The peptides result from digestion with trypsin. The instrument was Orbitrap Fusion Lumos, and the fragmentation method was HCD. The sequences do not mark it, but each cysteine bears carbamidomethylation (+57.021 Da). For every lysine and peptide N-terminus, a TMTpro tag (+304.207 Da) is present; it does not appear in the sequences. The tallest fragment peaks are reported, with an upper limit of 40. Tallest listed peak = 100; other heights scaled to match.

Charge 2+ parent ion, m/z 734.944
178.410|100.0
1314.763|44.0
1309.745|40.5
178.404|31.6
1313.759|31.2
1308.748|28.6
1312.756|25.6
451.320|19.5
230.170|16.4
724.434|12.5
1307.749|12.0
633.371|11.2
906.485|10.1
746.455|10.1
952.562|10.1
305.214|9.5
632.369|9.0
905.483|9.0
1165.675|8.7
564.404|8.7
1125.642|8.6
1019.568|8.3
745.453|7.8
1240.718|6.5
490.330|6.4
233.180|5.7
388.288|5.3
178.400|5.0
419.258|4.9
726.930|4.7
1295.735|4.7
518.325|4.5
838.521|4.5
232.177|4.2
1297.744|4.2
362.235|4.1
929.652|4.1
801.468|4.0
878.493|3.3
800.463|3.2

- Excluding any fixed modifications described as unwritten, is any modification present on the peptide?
  No modification to report.

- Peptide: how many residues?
  A total of 8 residues.

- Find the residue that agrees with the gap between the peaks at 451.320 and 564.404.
  Delta = 113.084; match: leucine or isoleucine (L/I) (residue mass 113.084).

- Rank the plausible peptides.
  GGVNICLK
Reliability: 0.99

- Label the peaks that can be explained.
  451.32: y1, 564.40: y2, 724.43: y3, 362.24: b1, 419.26: b2, 518.33: b3, 632.37: b4, 745.45: b5, 905.48: b6, 490.33: a3, 305.21: intact tag, 906.49: b6 M+1

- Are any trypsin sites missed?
  It has none.

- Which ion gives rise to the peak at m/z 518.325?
  m/z 518.325 represents b3, namely the first 3 residues (GGV), charge 1+.